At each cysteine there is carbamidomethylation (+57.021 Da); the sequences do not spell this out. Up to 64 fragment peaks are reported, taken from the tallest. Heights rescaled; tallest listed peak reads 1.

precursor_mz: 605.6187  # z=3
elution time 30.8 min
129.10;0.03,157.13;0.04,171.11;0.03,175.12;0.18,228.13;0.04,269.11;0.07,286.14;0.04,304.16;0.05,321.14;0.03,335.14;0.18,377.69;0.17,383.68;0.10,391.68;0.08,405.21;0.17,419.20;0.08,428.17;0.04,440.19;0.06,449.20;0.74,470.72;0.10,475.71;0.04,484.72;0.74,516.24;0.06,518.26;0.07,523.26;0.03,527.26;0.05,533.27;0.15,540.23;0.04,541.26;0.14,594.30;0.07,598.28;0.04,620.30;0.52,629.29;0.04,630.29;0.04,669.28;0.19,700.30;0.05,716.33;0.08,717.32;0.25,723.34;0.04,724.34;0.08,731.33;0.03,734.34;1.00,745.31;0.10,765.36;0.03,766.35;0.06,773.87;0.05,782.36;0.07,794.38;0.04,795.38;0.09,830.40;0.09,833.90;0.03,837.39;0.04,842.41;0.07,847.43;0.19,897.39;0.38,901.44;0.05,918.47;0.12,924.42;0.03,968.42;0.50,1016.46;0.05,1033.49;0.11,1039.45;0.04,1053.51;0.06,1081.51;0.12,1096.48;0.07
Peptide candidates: {"MHRDEIDALNSQTER": 0.99}
Elemental formula: C72H119N25O28S
Theoretical neutral mass: 1813.8377 Da
Precursor mass error: -1.9 ppm
Intensity explained: 80%
Bonds covered: 13 of 14
Residues whose order the peaks leave open: R3-D4
What each peak is:
m/z 734.34: y6
m/z 484.72: b8(2+)
m/z 449.20: b7(2+)
m/z 620.30: y5
m/z 968.42: b8
m/z 897.39: b7
m/z 717.32: y6-NH3
m/z 847.43: y7
m/z 669.28: b5
m/z 335.14: b5(2+)
m/z 175.12: y1
m/z 405.21: y3
m/z 533.27: y4
m/z 541.26: b9(2+)
m/z 1081.51: b9
m/z 918.47: y8
m/z 1033.49: y9
m/z 830.40: y7-NH3
m/z 391.68: b6(2+)
m/z 716.33: y6-H2O
m/z 842.41: y14(2+)
m/z 782.36: b6
m/z 269.11: b2
m/z 440.19: b7-H2O(2+)
m/z 516.24: y4-NH3
m/z 1053.51: a9
m/z 773.87: y13(2+)
m/z 1016.46: y9-NH3
m/z 901.44: y8-NH3
m/z 304.16: y2
m/z 598.28: b10(2+)
m/z 475.71: b8-H2O(2+)
m/z 540.23: b4
m/z 228.13: int LN
m/z 833.90: y14-NH3(2+)
m/z 765.36: y13-NH3(2+)

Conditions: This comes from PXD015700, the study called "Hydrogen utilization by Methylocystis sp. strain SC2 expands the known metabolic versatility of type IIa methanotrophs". The sample under study is from Methylocystis hydrogenophila. Proteins were digested with trypsin. Analysis was carried out on Q Exactive.